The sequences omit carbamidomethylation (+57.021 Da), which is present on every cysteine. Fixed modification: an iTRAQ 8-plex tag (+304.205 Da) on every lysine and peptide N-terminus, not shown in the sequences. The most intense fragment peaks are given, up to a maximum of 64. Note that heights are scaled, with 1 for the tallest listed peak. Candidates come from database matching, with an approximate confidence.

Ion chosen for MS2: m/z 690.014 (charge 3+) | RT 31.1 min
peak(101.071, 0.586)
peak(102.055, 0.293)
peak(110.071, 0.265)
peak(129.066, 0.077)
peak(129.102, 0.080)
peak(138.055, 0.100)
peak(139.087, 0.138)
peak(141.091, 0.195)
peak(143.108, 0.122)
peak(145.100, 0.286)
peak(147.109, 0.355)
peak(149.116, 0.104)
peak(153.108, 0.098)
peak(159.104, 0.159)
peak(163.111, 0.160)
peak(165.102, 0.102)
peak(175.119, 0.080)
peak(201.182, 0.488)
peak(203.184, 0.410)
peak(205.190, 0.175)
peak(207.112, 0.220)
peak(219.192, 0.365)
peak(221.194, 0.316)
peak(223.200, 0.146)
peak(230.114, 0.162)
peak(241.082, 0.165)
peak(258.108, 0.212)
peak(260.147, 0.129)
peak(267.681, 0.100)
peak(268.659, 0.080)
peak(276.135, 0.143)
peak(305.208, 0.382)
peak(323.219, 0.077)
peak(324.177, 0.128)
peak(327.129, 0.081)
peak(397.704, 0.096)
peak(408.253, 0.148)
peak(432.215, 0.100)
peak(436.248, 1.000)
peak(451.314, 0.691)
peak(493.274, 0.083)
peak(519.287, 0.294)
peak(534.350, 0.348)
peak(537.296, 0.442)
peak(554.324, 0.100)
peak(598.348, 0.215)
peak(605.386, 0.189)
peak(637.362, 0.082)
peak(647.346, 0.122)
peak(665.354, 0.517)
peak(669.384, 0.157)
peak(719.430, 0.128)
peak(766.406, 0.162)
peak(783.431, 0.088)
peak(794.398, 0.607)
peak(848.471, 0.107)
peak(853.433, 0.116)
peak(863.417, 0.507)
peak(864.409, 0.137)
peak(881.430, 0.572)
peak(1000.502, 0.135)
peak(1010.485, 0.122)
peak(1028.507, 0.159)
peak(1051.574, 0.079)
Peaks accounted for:
y1+	451.31
y2+	598.35
y3+	669.38
y4+	783.43
b1+	436.25
b2+	537.30
b3+	665.35
b4+	794.40
b5+	881.43
b6+	1028.51
y2-CH4SO+	534.35
y3-CH4SO+	605.39
y4-CH4SO+	719.43
y4-NH3+	766.41
y5-CH4SO+	848.47
b2-H2O+	519.29
b3-H2O+	647.35
b5-H2O+	863.42
b5-NH3+	864.41
b6-H2O+	1010.49
a1+	408.25
a3+	637.36
a5+	853.43
a6+	1000.50
internal QE	258.11
internal FQ	276.14
immonium Q	101.07
immonium E	102.06
cleaved tag	305.21
Best candidate: MTQESFQENAM[Oxidation]K, 99%
Mods: oxidation on M11
Theoretical neutral mass: 2067.0226 Da
Share of listed intensity explained: 60%
Order not shown by the fragments: Q7-E8

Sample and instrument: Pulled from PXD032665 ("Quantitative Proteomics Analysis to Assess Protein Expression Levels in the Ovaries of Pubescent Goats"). The sample originates from Capra hircus. Sample conditions: strain: Anhui white goat; material: ovary; itraq mix: prepubertal and pubertal ovaries. Protease used: trypsin. Which instrument? Q Exactive HF.